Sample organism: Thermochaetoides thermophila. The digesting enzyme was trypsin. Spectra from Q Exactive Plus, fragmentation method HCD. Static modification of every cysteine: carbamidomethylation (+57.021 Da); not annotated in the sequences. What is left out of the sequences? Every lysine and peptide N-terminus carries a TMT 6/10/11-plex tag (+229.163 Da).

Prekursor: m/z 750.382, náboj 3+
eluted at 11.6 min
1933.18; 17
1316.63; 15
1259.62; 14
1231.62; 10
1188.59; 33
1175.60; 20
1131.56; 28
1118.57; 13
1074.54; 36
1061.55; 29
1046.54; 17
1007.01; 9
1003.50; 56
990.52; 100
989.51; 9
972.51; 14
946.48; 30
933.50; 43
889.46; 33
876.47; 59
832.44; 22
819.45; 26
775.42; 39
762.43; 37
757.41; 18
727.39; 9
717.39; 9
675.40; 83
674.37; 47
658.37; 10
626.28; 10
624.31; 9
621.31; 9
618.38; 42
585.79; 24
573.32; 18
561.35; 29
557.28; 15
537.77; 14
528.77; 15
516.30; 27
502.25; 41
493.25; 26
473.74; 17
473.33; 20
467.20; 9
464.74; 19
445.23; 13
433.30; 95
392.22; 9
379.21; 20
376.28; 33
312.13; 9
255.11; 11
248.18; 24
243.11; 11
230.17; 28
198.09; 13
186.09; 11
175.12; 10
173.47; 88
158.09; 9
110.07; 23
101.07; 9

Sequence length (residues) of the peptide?
A total of 25 residues.

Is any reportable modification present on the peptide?
No reportable modification.

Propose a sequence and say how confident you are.
  GTGAGTTGGGGAGGAGGGGSGGQGK (confident, 99%)

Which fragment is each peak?
y(10) at 990.52 | y(2) at 433.30 | y(5) at 675.40 | y(8) at 876.47 | b(11) at 1003.50 | b(6) at 674.37 | y(9) at 933.50 | y(4) at 618.38 | b(7) at 775.42 | y(6) at 762.43 | b(12) at 1074.54 | y(1) at 376.28 | b(14) at 1188.59 | b(9) at 889.46 | b(10) at 946.48 | y(3) at 561.35 | y(11) at 1061.55 | tag ion at 230.17 | b(13) at 1131.56 | b(4) at 516.30 | y(7) at 819.45 | b(8) at 832.44 | y(13) at 1175.60 | b(5) at 573.32 | b(7)-H2O at 757.41 | a(12) at 1046.54 | b(16) at 1316.63 | b(15) at 1259.62 | y(10)-H2O at 972.51 | y(12) at 1118.57 | internal GQ at 186.09 | internal GGQ at 243.11 | y(5)-NH3 at 658.37 | a(15) at 1231.62 | imm(Q) at 101.07 | internal GQ-CO at 158.09 | y(23)^3+ at 621.31